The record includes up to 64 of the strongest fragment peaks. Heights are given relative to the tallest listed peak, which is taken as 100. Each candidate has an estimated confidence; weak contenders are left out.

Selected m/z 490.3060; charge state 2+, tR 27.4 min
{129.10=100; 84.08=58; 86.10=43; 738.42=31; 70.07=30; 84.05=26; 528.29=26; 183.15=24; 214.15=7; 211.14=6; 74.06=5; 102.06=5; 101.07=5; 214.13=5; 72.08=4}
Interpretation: KLPLAANPR [0.90]
Mods: none
Formula: C44H78N14O11
Precursor error: -0.0 ppm
Share of listed intensity explained: 50%
Bond coverage: 2 of 8
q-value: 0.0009
Measured neutral mass: 978.597 Da
Peak identities:
P immonium	70.07
K-NH3 immonium	84.08
L/I immonium	86.10
y5	528.29
y7	738.42

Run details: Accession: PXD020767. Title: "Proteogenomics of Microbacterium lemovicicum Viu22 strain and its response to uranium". This one is from Microbacterium sp. LEw-1055. Shotgun proteomics of the bacterium Microbacterium lemovicicum Viu22 exposed to 10 µM uranyl nitrate versus an untreated control, sampled at 30 min, 4 h and 24 h. Proteins were identified against a database derived from the strain's complete genome. Experimental condition: strain: Viu22. The proteins had been digested by trypsin. Acquired on Q Exactive HF.